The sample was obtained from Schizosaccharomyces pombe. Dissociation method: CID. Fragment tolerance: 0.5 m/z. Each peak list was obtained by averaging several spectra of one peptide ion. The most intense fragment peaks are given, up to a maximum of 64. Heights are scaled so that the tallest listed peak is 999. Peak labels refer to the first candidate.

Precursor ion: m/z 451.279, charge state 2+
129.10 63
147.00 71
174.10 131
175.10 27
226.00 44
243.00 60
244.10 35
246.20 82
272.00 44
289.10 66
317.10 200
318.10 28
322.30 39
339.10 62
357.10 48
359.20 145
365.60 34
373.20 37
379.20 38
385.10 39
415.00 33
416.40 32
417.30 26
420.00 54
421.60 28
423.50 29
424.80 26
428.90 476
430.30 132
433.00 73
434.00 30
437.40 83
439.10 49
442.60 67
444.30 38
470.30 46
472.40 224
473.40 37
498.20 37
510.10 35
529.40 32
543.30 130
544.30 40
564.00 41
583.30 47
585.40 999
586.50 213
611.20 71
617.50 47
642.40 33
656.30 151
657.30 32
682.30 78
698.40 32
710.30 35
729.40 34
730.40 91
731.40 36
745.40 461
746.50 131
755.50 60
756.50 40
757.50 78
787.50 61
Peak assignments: y1 at 147.00 | y2 at 246.20 | y3 at 317.10 | y4 at 430.30 | y5 at 543.30 | y7 at 787.50 | b3 at 359.20 | b4 at 472.40 | b5 at 585.40 | b6 at 656.30 | b7 at 755.50 | y1-H2O at 129.10 | b4 M+1 at 473.40 | y5 M+1 at 544.30 | b5 M+1 at 586.50 | b6 M+1 at 657.30
Call: NPFILAVK 0.99
PTMs: none | Chemical formula: C44H72N10O10 | Calculated mass: 900.5433 Da | Intensity explained: 45% | Cleavages seen: 6 of 7 | Taxon: Schizosaccharomyces pombe